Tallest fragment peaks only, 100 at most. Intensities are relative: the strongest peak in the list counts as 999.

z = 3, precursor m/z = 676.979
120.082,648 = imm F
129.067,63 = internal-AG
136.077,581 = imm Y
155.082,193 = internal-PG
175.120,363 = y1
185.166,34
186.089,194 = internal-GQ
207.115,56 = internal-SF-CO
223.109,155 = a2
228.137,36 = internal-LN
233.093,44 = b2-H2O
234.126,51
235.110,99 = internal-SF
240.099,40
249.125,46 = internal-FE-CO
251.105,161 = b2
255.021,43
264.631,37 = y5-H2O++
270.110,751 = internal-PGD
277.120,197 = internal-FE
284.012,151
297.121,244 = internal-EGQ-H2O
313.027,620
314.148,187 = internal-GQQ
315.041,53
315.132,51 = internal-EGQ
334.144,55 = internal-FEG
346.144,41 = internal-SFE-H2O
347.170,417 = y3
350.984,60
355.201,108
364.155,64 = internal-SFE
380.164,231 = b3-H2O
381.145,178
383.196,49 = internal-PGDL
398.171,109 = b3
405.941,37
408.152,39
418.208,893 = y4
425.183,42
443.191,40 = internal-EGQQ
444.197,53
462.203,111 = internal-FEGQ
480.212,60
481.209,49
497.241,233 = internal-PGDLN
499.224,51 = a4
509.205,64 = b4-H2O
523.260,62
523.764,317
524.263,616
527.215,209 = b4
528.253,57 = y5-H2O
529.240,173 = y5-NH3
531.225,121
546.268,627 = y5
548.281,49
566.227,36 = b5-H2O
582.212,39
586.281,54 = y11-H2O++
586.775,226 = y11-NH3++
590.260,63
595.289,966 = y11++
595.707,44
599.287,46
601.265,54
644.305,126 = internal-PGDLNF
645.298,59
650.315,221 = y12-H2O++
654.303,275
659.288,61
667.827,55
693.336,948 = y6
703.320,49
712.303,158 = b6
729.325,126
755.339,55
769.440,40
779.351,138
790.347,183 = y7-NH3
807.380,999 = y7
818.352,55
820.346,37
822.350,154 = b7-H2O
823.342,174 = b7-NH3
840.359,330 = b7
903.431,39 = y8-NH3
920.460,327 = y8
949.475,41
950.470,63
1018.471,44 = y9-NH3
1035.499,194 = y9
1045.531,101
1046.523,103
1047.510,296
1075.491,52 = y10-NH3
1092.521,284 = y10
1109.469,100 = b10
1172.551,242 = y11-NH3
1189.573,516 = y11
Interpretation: YSFEGQQPGDLNFQAGDR (99%)
Modified residues: none | Chemical formula: C88H125N25O31 | Theoretical neutral mass: 2027.8973 Da | Cleavages seen: 14 of 17 | Protein: SH3 domain-containing YSC84-like protein 1 (SH3YL1, Q96HL8) | Observed mass: 2027.915 Da

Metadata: Species of origin: Homo sapiens. Fragment ions were generated by HCD.